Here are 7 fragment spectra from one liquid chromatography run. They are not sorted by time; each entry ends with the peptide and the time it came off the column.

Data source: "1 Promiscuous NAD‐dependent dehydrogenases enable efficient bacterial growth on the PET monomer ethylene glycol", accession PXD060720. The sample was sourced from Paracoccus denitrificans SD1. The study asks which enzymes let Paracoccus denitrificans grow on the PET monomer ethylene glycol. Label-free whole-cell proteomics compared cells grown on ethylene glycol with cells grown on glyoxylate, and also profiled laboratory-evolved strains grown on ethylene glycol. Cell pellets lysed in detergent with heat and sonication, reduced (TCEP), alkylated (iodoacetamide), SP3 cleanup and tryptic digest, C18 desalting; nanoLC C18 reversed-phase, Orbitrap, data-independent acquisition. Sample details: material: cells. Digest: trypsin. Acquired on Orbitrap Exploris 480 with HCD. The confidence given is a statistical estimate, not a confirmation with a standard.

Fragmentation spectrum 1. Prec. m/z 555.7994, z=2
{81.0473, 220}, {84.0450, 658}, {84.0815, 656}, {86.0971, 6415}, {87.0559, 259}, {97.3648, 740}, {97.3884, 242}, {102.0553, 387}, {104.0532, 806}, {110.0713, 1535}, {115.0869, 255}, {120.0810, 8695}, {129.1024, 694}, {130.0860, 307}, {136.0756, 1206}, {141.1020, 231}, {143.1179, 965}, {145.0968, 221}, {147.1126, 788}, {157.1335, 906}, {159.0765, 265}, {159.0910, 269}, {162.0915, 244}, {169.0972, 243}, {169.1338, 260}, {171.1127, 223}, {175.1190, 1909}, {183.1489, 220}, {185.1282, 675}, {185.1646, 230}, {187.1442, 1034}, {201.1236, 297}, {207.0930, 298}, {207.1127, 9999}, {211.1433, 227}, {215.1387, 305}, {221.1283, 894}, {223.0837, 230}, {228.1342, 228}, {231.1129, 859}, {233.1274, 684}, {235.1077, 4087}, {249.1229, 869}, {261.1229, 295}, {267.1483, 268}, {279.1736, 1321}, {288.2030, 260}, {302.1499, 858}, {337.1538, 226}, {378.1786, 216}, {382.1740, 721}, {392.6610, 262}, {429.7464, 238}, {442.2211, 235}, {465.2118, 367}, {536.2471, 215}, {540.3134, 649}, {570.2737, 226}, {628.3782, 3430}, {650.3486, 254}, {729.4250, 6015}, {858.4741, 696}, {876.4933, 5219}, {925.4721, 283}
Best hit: SFFTAPTALR
Match confidence: 0.90
Not ruled out: SFFTAPTAIR - 0.05
Mass alone cannot separate the I and L versions.
Fragment assignments, assuming the first:
{81.0473, 220} (n/a), {84.0450, 658} (n/a), {84.0815, 656} (n/a), {86.0971, 6415} (immonium L/I), {87.0559, 259} (n/a), {97.3648, 740} (n/a), {97.3884, 242} (n/a), {102.0553, 387} (n/a), {104.0532, 806} (n/a), {110.0713, 1535} (n/a), {115.0869, 255} (n/a), {120.0810, 8695} (immonium F), {129.1024, 694} (n/a), {130.0860, 307} (n/a), {136.0756, 1206} (n/a), {141.1020, 231} (int(AP-CO)), {143.1179, 965} (n/a), {145.0968, 221} (n/a), {147.1126, 788} (n/a), {157.1335, 906} (int(AL-CO)), {159.0765, 265} (n/a), {159.0910, 269} (n/a), {162.0915, 244} (n/a), {169.0972, 243} (int(AP)), {169.1338, 260} (n/a), {171.1127, 223} (n/a), {175.1190, 1909} (y1), {183.1489, 220} (n/a), {185.1282, 675} (int(AL)), {185.1646, 230} (n/a), {187.1442, 1034} (n/a), {201.1236, 297} (n/a), {207.0930, 298} (n/a), {207.1127, 9999} (a2), {211.1433, 227} (n/a), {215.1387, 305} (n/a), {221.1283, 894} (int(FT-CO)), {223.0837, 230} (n/a), {228.1342, 228} (n/a), {231.1129, 859} (int(FT-H2O)), {233.1274, 684} (n/a), {235.1077, 4087} (b2), {249.1229, 869} (int(FT)), {261.1229, 295} (n/a), {267.1483, 268} (n/a), {279.1736, 1321} (y5++), {288.2030, 260} (y2), {302.1499, 858} (n/a), {337.1538, 226} (n/a), {378.1786, 216} (n/a), {382.1740, 721} (b3), {392.6610, 262} (n/a), {429.7464, 238} (y8-H2O++), {442.2211, 235} (n/a), {465.2118, 367} (b4-H2O), {536.2471, 215} (b5-H2O), {540.3134, 649} (y5-NH3), {570.2737, 226} (n/a), {628.3782, 3430} (y6), {650.3486, 254} (n/a), {729.4250, 6015} (y7), {858.4741, 696} (n/a), {876.4933, 5219} (y8), {925.4721, 283} (n/a)
Recorded at 63.0 min

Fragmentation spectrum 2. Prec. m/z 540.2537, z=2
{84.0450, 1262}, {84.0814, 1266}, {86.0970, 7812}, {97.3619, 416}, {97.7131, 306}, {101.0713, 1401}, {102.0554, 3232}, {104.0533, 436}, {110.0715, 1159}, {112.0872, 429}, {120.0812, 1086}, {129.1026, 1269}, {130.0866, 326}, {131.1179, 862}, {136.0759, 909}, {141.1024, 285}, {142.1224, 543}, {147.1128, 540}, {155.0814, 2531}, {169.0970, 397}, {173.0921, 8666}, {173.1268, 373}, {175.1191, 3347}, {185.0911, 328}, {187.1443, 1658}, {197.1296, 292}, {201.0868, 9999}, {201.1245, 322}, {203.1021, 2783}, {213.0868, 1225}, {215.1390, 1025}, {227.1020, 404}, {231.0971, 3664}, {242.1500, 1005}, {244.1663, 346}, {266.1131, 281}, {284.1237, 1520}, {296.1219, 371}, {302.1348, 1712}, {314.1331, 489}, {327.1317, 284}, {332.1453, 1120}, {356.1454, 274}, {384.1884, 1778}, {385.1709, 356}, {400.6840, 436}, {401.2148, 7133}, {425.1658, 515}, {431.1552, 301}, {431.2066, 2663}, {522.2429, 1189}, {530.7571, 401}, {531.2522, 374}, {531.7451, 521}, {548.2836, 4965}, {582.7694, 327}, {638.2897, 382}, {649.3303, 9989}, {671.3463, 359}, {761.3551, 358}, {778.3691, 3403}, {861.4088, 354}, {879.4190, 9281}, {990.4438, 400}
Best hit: AETETFPER
Match confidence: 0.99
Not ruled out: none
Fragment assignments:
{84.0450, 1262} (immonium E-H2O), {84.0814, 1266} (n/a), {86.0970, 7812} (n/a), {97.3619, 416} (n/a), {97.7131, 306} (n/a), {101.0713, 1401} (n/a), {102.0554, 3232} (immonium E), {104.0533, 436} (n/a), {110.0715, 1159} (n/a), {112.0872, 429} (immonium R-NH3), {120.0812, 1086} (immonium F), {129.1026, 1269} (n/a), {130.0866, 326} (n/a), {131.1179, 862} (n/a), {136.0759, 909} (n/a), {141.1024, 285} (n/a), {142.1224, 543} (n/a), {147.1128, 540} (n/a), {155.0814, 2531} (n/a), {169.0970, 397} (n/a), {173.0921, 8666} (a2), {173.1268, 373} (n/a), {175.1191, 3347} (y1), {185.0911, 328} (n/a), {187.1443, 1658} (n/a), {197.1296, 292} (n/a), {201.0868, 9999} (b2), {201.1245, 322} (n/a), {203.1021, 2783} (int(ET-CO)), {213.0868, 1225} (int(ET-H2O)), {215.1390, 1025} (n/a), {227.1020, 404} (int(PE)), {231.0971, 3664} (int(ET)), {242.1500, 1005} (n/a), {244.1663, 346} (n/a), {266.1131, 281} (n/a), {284.1237, 1520} (b3-H2O), {296.1219, 371} (n/a), {302.1348, 1712} (b3), {314.1331, 489} (int(TET-H2O)), {327.1317, 284} (n/a), {332.1453, 1120} (int(TET)), {356.1454, 274} (n/a), {384.1884, 1778} (y3-NH3), {385.1709, 356} (n/a), {400.6840, 436} (n/a), {401.2148, 7133} (y3), {425.1658, 515} (n/a), {431.1552, 301} (n/a), {431.2066, 2663} (y7-H2O++), {522.2429, 1189} (n/a), {530.7571, 401} (n/a), {531.2522, 374} (p-H2O++), {531.7451, 521} (p-NH3++), {548.2836, 4965} (y4), {582.7694, 327} (n/a), {638.2897, 382} (n/a), {649.3303, 9989} (y5), {671.3463, 359} (n/a), {761.3551, 358} (n/a), {778.3691, 3403} (y6), {861.4088, 354} (y7-H2O), {879.4190, 9281} (y7), {990.4438, 400} (y8-H2O)
Recorded at 21.2 min

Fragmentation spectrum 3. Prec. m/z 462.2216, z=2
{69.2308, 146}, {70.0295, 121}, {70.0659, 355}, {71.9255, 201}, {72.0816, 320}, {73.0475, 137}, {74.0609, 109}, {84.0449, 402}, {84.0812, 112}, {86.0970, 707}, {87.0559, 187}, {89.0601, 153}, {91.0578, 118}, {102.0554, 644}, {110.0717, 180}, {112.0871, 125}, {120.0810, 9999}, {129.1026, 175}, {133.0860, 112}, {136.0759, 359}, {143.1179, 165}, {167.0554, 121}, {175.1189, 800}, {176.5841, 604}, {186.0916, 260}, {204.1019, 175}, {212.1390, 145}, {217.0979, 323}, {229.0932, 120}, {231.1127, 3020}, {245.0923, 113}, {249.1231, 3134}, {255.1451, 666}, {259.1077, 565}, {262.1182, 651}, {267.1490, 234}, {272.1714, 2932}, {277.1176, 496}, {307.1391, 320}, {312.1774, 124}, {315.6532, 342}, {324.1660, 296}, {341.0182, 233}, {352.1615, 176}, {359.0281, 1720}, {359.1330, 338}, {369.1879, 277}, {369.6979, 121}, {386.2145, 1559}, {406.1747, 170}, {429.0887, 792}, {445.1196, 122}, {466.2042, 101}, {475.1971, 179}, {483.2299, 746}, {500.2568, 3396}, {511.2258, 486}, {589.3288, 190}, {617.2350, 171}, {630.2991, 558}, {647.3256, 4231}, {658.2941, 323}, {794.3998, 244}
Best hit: EFFNNPR
Match confidence: 0.99
Not ruled out: none
Fragment assignments:
{69.2308, 146} (n/a), {70.0295, 121} (n/a), {70.0659, 355} (immonium P), {71.9255, 201} (n/a), {72.0816, 320} (n/a), {73.0475, 137} (n/a), {74.0609, 109} (n/a), {84.0449, 402} (immonium E-H2O), {84.0812, 112} (n/a), {86.0970, 707} (n/a), {87.0559, 187} (immonium N), {89.0601, 153} (n/a), {91.0578, 118} (n/a), {102.0554, 644} (a1), {110.0717, 180} (n/a), {112.0871, 125} (immonium R-NH3), {120.0810, 9999} (immonium F), {129.1026, 175} (n/a), {133.0860, 112} (n/a), {136.0759, 359} (n/a), {143.1179, 165} (n/a), {167.0554, 121} (n/a), {175.1189, 800} (y1), {176.5841, 604} (n/a), {186.0916, 260} (n/a), {204.1019, 175} (n/a), {212.1390, 145} (n/a), {217.0979, 323} (n/a), {229.0932, 120} (int(NN)), {231.1127, 3020} (n/a), {245.0923, 113} (n/a), {249.1231, 3134} (a2), {255.1451, 666} (y2-NH3), {259.1077, 565} (b2-H2O), {262.1182, 651} (int(FN)), {267.1490, 234} (n/a), {272.1714, 2932} (y2), {277.1176, 496} (b2), {307.1391, 320} (n/a), {312.1774, 124} (n/a), {315.6532, 342} (y5-NH3++), {324.1660, 296} (y5++), {341.0182, 233} (n/a), {352.1615, 176} (n/a), {359.0281, 1720} (n/a), {359.1330, 338} (n/a), {369.1879, 277} (y3-NH3), {369.6979, 121} (n/a), {386.2145, 1559} (y3), {406.1747, 170} (b3-H2O), {429.0887, 792} (n/a), {445.1196, 122} (n/a), {466.2042, 101} (n/a), {475.1971, 179} (n/a), {483.2299, 746} (y4-NH3), {500.2568, 3396} (y4), {511.2258, 486} (n/a), {589.3288, 190} (n/a), {617.2350, 171} (n/a), {630.2991, 558} (y5-NH3), {647.3256, 4231} (y5), {658.2941, 323} (n/a), {794.3998, 244} (y6)
Recorded at 30.5 min

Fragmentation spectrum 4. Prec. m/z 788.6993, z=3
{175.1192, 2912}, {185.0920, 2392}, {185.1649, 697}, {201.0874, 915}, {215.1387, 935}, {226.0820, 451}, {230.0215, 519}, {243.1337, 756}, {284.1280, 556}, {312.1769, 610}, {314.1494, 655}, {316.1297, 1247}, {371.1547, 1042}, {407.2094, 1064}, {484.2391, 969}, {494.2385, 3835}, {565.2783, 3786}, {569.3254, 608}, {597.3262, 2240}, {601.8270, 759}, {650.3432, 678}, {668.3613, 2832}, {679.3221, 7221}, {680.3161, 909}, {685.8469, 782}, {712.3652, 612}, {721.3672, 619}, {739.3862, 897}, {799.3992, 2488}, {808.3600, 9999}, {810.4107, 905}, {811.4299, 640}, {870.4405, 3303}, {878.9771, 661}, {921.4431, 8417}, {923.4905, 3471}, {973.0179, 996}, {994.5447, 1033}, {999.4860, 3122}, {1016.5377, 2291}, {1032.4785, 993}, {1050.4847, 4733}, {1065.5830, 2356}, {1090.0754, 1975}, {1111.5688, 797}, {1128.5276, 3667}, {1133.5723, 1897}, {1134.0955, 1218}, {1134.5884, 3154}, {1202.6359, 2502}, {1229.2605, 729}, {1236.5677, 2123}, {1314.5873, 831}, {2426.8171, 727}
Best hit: SPADLLAMAEEWEIENASTMR
Match confidence: 0.99
Not ruled out: none
Fragment assignments:
{175.1192, 2912} (y1), {185.0920, 2392} (b2), {185.1649, 697} (n/a), {201.0874, 915} (int(AE)), {215.1387, 935} (int(EI-CO)), {226.0820, 451} (n/a), {230.0215, 519} (n/a), {243.1337, 756} (int(EI)), {284.1280, 556} (n/a), {312.1769, 610} (n/a), {314.1494, 655} (n/a), {316.1297, 1247} (int(EW)), {371.1547, 1042} (b4), {407.2094, 1064} (y3), {484.2391, 969} (b5), {494.2385, 3835} (y4), {565.2783, 3786} (y5), {569.3254, 608} (a6), {597.3262, 2240} (b6), {601.8270, 759} (n/a), {650.3432, 678} (b7-H2O), {668.3613, 2832} (b7), {679.3221, 7221} (y6), {680.3161, 909} (n/a), {685.8469, 782} (n/a), {712.3652, 612} (n/a), {721.3672, 619} (n/a), {739.3862, 897} (n/a), {799.3992, 2488} (b8), {808.3600, 9999} (y7), {810.4107, 905} (n/a), {811.4299, 640} (n/a), {870.4405, 3303} (b9), {878.9771, 661} (n/a), {921.4431, 8417} (y8), {923.4905, 3471} (n/a), {973.0179, 996} (n/a), {994.5447, 1033} (n/a), {999.4860, 3122} (b10), {1016.5377, 2291} (n/a), {1032.4785, 993} (y9-H2O), {1050.4847, 4733} (y9), {1065.5830, 2356} (n/a), {1090.0754, 1975} (n/a), {1111.5688, 797} (n/a), {1128.5276, 3667} (b11), {1133.5723, 1897} (n/a), {1134.0955, 1218} (n/a), {1134.5884, 3154} (n/a), {1202.6359, 2502} (n/a), {1229.2605, 729} (n/a), {1236.5677, 2123} (y10), {1314.5873, 831} (b12), {2426.8171, 727} (n/a)
Recorded at 112.5 min

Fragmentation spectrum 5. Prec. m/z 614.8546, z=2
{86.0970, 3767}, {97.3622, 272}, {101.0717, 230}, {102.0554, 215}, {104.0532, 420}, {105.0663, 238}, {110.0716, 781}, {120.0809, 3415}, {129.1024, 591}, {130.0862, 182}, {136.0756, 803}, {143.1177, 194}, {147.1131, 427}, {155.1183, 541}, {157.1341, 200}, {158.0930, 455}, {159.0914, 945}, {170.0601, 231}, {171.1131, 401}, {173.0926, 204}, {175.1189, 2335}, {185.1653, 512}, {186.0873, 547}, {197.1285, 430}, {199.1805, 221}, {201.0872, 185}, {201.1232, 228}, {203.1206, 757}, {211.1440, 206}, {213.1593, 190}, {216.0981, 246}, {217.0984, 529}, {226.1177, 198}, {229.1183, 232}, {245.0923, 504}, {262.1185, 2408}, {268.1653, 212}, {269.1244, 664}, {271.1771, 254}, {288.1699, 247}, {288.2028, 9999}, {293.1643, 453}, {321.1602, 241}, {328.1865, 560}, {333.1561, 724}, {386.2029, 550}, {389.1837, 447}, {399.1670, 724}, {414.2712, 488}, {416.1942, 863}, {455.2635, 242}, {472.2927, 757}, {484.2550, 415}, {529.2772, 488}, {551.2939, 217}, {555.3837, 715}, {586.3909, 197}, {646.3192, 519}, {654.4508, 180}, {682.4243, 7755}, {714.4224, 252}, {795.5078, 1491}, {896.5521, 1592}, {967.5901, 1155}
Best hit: FNATLPLPSLR
Match confidence: 0.99
Not ruled out: none
Fragment assignments:
{86.0970, 3767} (immonium L/I), {97.3622, 272} (n/a), {101.0717, 230} (n/a), {102.0554, 215} (n/a), {104.0532, 420} (n/a), {105.0663, 238} (n/a), {110.0716, 781} (n/a), {120.0809, 3415} (immonium F), {129.1024, 591} (n/a), {130.0862, 182} (n/a), {136.0756, 803} (n/a), {143.1177, 194} (n/a), {147.1131, 427} (n/a), {155.1183, 541} (n/a), {157.1341, 200} (n/a), {158.0930, 455} (y1-NH3), {159.0914, 945} (n/a), {170.0601, 231} (n/a), {171.1131, 401} (n/a), {173.0926, 204} (int(AT)), {175.1189, 2335} (y1), {185.1653, 512} (n/a), {186.0873, 547} (int(NA)), {197.1285, 430} (n/a), {199.1805, 221} (n/a), {201.0872, 185} (n/a), {201.1232, 228} (int(SL)), {203.1206, 757} (n/a), {211.1440, 206} (int(LP)), {213.1593, 190} (n/a), {216.0981, 246} (n/a), {217.0984, 529} (n/a), {226.1177, 198} (n/a), {229.1183, 232} (n/a), {245.0923, 504} (b2-NH3), {262.1185, 2408} (b2), {268.1653, 212} (n/a), {269.1244, 664} (n/a), {271.1771, 254} (y2-NH3), {288.1699, 247} (n/a), {288.2028, 9999} (y2), {293.1643, 453} (n/a), {321.1602, 241} (n/a), {328.1865, 560} (n/a), {333.1561, 724} (b3), {386.2029, 550} (n/a), {389.1837, 447} (n/a), {399.1670, 724} (n/a), {414.2712, 488} (n/a), {416.1942, 863} (b4-H2O), {455.2635, 242} (y4-NH3), {472.2927, 757} (y4), {484.2550, 415} (n/a), {529.2772, 488} (b5-H2O), {551.2939, 217} (n/a), {555.3837, 715} (n/a), {586.3909, 197} (n/a), {646.3192, 519} (n/a), {654.4508, 180} (n/a), {682.4243, 7755} (y6), {714.4224, 252} (n/a), {795.5078, 1491} (y7), {896.5521, 1592} (y8), {967.5901, 1155} (y9)
Recorded at 78.0 min

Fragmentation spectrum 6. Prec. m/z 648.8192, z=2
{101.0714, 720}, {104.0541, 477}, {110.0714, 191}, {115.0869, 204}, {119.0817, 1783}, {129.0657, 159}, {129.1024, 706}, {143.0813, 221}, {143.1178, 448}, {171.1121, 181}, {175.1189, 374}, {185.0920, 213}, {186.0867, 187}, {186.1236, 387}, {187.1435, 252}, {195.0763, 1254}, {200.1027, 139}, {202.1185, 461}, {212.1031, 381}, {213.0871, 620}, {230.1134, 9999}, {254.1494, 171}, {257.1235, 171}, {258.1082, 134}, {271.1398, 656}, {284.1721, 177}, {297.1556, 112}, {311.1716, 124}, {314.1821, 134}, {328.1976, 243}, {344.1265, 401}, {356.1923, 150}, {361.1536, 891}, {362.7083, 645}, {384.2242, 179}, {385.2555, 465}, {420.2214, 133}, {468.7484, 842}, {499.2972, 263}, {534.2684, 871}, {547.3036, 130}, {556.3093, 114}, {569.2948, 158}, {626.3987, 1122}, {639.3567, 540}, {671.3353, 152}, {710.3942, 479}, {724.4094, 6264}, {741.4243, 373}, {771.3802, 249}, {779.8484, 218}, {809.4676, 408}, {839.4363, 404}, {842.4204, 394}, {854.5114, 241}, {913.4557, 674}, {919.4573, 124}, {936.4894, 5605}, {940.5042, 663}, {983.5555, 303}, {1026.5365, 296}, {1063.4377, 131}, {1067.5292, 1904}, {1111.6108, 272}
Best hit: TQMPDPQNPIR
Match confidence: 0.99
Not ruled out: none
Fragment assignments:
{101.0714, 720} (immonium Q), {104.0541, 477} (immonium M), {110.0714, 191} (n/a), {115.0869, 204} (n/a), {119.0817, 1783} (n/a), {129.0657, 159} (n/a), {129.1024, 706} (n/a), {143.0813, 221} (n/a), {143.1178, 448} (n/a), {171.1121, 181} (n/a), {175.1189, 374} (y1), {185.0920, 213} (n/a), {186.0867, 187} (n/a), {186.1236, 387} (n/a), {187.1435, 252} (n/a), {195.0763, 1254} (n/a), {200.1027, 139} (n/a), {202.1185, 461} (a2), {212.1031, 381} (b2-H2O), {213.0871, 620} (b2-NH3), {230.1134, 9999} (b2), {254.1494, 171} (n/a), {257.1235, 171} (n/a), {258.1082, 134} (n/a), {271.1398, 656} (n/a), {284.1721, 177} (n/a), {297.1556, 112} (n/a), {311.1716, 124} (n/a), {314.1821, 134} (y5++), {328.1976, 243} (n/a), {344.1265, 401} (b3-NH3), {356.1923, 150} (n/a), {361.1536, 891} (b3), {362.7083, 645} (y6++), {384.2242, 179} (n/a), {385.2555, 465} (y3), {420.2214, 133} (y7++), {468.7484, 842} (y8++), {499.2972, 263} (y4), {534.2684, 871} (y9++), {547.3036, 130} (n/a), {556.3093, 114} (n/a), {569.2948, 158} (n/a), {626.3987, 1122} (n/a), {639.3567, 540} (n/a), {671.3353, 152} (n/a), {710.3942, 479} (n/a), {724.4094, 6264} (y6), {741.4243, 373} (n/a), {771.3802, 249} (n/a), {779.8484, 218} (n/a), {809.4676, 408} (n/a), {839.4363, 404} (y7), {842.4204, 394} (n/a), {854.5114, 241} (n/a), {913.4557, 674} (n/a), {919.4573, 124} (y8-NH3), {936.4894, 5605} (y8), {940.5042, 663} (n/a), {983.5555, 303} (n/a), {1026.5365, 296} (n/a), {1063.4377, 131} (n/a), {1067.5292, 1904} (y9), {1111.6108, 272} (n/a)
Another precursor seems to contribute: GKQELDPALVAR/2 at m/z 648.87, with b2 186.1236, b5 556.3093, y6 626.3987, b6 671.3353, y7 741.4243, y8 854.5114, y9 983.5555, y10 1111.6108
Recorded at 33.9 min

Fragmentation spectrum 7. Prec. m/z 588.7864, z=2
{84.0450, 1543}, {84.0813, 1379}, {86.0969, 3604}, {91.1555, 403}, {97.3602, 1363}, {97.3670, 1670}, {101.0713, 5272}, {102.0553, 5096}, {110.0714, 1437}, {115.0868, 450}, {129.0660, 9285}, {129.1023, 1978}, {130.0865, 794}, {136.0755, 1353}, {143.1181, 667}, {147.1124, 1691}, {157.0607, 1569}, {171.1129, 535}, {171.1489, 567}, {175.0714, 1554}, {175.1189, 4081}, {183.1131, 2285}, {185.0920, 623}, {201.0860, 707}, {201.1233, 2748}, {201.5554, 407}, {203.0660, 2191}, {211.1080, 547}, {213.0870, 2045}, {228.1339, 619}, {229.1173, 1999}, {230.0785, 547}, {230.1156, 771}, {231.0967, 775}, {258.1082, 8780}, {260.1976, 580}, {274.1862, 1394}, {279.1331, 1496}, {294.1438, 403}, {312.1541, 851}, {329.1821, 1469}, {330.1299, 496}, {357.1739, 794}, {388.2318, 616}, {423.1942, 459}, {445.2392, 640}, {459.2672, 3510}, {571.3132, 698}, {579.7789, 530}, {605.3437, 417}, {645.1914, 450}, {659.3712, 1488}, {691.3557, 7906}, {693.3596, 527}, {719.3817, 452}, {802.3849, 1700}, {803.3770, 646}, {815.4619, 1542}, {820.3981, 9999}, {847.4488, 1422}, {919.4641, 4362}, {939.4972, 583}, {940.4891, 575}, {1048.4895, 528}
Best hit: GAEVETMANVR
Match confidence: 0.99
Not ruled out: none
Fragment assignments:
{84.0450, 1543} (immonium E-H2O), {84.0813, 1379} (n/a), {86.0969, 3604} (n/a), {91.1555, 403} (n/a), {97.3602, 1363} (n/a), {97.3670, 1670} (n/a), {101.0713, 5272} (a2), {102.0553, 5096} (immonium E), {110.0714, 1437} (n/a), {115.0868, 450} (n/a), {129.0660, 9285} (b2), {129.1023, 1978} (n/a), {130.0865, 794} (n/a), {136.0755, 1353} (n/a), {143.1181, 667} (n/a), {147.1124, 1691} (n/a), {157.0607, 1569} (n/a), {171.1129, 535} (n/a), {171.1489, 567} (n/a), {175.0714, 1554} (n/a), {175.1189, 4081} (y1), {183.1131, 2285} (n/a), {185.0920, 623} (n/a), {201.0860, 707} (int(AE)), {201.1233, 2748} (int(EV-CO)), {201.5554, 407} (n/a), {203.0660, 2191} (n/a), {211.1080, 547} (int(EV-H2O)), {213.0870, 2045} (int(ET-H2O)), {228.1339, 619} (n/a), {229.1173, 1999} (int(EV)), {230.0785, 547} (n/a), {230.1156, 771} (a3), {231.0967, 775} (int(ET)), {258.1082, 8780} (b3), {260.1976, 580} (n/a), {274.1862, 1394} (y2), {279.1331, 1496} (n/a), {294.1438, 403} (n/a), {312.1541, 851} (n/a), {329.1821, 1469} (a4), {330.1299, 496} (n/a), {357.1739, 794} (b4), {388.2318, 616} (y3), {423.1942, 459} (n/a), {445.2392, 640} (n/a), {459.2672, 3510} (y4), {571.3132, 698} (n/a), {579.7789, 530} (p-H2O++), {605.3437, 417} (n/a), {645.1914, 450} (n/a), {659.3712, 1488} (n/a), {691.3557, 7906} (y6), {693.3596, 527} (n/a), {719.3817, 452} (n/a), {802.3849, 1700} (y7-H2O), {803.3770, 646} (y7-NH3), {815.4619, 1542} (n/a), {820.3981, 9999} (y7), {847.4488, 1422} (n/a), {919.4641, 4362} (y8), {939.4972, 583} (n/a), {940.4891, 575} (n/a), {1048.4895, 528} (n/a)
Recorded at 28.2 min